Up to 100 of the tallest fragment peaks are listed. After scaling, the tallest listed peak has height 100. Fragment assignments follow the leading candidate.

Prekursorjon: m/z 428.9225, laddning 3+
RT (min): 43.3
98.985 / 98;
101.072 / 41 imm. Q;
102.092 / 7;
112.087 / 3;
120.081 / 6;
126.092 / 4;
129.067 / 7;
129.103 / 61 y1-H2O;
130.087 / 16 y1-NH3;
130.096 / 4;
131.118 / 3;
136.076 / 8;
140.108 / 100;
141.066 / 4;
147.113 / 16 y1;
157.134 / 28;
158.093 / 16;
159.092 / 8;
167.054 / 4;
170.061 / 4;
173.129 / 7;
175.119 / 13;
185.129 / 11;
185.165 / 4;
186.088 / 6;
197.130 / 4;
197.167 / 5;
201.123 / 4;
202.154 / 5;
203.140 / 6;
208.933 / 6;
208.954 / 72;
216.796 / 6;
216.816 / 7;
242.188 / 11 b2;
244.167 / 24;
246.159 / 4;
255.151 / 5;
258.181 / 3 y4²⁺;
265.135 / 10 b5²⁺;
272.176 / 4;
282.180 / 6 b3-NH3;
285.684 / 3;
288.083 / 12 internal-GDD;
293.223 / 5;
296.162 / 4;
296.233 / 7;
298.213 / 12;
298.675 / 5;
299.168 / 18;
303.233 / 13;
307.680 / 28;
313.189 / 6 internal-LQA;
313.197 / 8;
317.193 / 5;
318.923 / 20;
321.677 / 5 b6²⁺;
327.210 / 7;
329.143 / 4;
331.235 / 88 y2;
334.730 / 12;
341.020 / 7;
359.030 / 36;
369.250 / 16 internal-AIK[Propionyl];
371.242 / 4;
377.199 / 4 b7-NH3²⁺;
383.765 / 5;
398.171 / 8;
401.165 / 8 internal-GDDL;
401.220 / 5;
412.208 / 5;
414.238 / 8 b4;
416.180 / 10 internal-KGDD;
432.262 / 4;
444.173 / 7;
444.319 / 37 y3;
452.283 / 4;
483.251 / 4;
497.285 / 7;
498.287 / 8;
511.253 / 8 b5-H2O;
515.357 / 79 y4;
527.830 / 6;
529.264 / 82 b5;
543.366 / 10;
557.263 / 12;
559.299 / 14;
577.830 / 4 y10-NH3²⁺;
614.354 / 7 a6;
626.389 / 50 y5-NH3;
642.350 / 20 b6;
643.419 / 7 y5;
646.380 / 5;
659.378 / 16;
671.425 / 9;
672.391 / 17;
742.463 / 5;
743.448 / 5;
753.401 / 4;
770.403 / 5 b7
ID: LKGDDLQAIK[Propionyl]K
Assignment confidence: fairly high
Alternatives: none close
Modifications: propionylation on K10; Calculated mass: 1283.7449 Da; Cleavages seen: 8 of 10; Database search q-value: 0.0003; Measured neutral mass: 1283.746 Da

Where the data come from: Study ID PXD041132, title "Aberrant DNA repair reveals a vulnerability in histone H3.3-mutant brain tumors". Origin (species): Homo sapiens. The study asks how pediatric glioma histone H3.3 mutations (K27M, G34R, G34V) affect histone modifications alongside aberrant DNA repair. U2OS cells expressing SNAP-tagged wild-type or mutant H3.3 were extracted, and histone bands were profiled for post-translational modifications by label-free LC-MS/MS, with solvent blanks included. Experimental condition: strain: U2OS; material: cells (histone gel bands from total extract). Protein cleavage by trypsin. The peptide ions were fragmented by HCD; the mass spectrometer was Q Exactive HF.